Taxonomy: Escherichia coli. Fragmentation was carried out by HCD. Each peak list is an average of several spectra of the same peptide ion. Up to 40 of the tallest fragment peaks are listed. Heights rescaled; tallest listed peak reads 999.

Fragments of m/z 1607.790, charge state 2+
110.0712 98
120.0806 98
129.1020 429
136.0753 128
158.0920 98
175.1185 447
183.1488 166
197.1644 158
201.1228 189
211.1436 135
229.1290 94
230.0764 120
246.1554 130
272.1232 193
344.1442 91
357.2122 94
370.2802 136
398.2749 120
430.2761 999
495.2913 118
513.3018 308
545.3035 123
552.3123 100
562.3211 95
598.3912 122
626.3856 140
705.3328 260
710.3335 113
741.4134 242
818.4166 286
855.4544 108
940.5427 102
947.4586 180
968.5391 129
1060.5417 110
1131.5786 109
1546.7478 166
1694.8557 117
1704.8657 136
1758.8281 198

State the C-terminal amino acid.
Arginine (R).

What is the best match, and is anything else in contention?
KLGVDIDNLLC[Carbamidomethyl]SQPDTGEQALEIC[Carbamidomethyl]DALAR
Probability correct: 0.99

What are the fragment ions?
y1: 175.1185
y2: 246.1554
y4: 430.2761
y5: 545.3035
y6: 705.3328
y7: 818.4166
y8: 947.4586
y9: 1060.5417
y10: 1131.5786
y14: 1546.7478
y16: 1758.8281
b4: 398.2749
b5: 513.3018
b6: 626.3856
b7: 741.4134
b8: 855.4544
b9: 968.5391
y1-NH3: 158.0920
y2-NH3: 229.1290
b5-H2O: 495.2913
a4: 370.2802
a6: 598.3912
a9: 940.5427
internal DN: 230.0764
internal GVD: 272.1232
internal DID: 344.1442

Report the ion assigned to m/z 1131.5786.
m/z 1131.5786 corresponds to y10, i.e. the last 10 residues (ALEICDALAR), charge 1+.